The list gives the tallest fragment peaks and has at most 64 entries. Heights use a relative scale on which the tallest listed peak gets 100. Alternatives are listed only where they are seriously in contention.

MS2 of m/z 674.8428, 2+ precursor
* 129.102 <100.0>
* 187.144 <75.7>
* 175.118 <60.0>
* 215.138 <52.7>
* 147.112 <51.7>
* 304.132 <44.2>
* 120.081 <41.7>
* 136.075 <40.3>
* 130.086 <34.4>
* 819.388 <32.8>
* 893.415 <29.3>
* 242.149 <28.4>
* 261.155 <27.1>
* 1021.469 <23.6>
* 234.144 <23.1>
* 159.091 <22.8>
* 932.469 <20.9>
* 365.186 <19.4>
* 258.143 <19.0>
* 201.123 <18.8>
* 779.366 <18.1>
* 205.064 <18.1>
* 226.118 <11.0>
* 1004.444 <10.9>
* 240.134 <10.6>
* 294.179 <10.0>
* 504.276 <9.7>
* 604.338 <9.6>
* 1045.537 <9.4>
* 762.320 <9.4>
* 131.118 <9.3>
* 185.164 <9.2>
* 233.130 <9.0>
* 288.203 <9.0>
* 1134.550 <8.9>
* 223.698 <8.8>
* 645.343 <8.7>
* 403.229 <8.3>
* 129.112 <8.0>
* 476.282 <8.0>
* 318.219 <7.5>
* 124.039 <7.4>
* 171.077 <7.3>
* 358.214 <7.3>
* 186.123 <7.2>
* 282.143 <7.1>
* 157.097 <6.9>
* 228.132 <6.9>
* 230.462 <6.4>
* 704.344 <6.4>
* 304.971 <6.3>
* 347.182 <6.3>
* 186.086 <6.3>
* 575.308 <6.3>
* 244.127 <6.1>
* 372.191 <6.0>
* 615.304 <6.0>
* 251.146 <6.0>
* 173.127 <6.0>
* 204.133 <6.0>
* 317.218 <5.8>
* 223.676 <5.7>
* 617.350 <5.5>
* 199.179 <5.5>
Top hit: VGM[+15.9949]LLDEASGVNK [high, 90%]
Modifications: oxidation on M3 | Chemical formula: C56H97N15O21S | Precursor mass error: +0.5 ppm | Intensity explained: 33% | Bond coverage: 9 of 12 | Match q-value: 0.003 | From protein: Exosome complex component 10 (Exosc10, P56960) | Position in protein: 124-136 | Residues whose order the peaks leave open: V1-G2, S9-V11
Fragment matches: y1 = 147.112; y2 = 261.155; y5 = 504.276; y6 = 575.308; y7 = 704.344; y8 = 819.388; y9 = 932.469; y10 = 1045.537; b2 = 157.097; b3 = 304.132; y1-NH3 = 130.086; y2-NH3 = 244.127; b3-CH4SO = 240.134; a2 = 129.102

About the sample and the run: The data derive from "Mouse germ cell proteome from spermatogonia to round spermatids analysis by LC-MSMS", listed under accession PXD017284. Sampled organism(s): Mus musculus. Sample details: material: male germ cells; fraction: fraction 2. Cleavage enzyme: trypsin. Spectra were acquired by HCD fragmentation; the instrument was Q Exactive HF.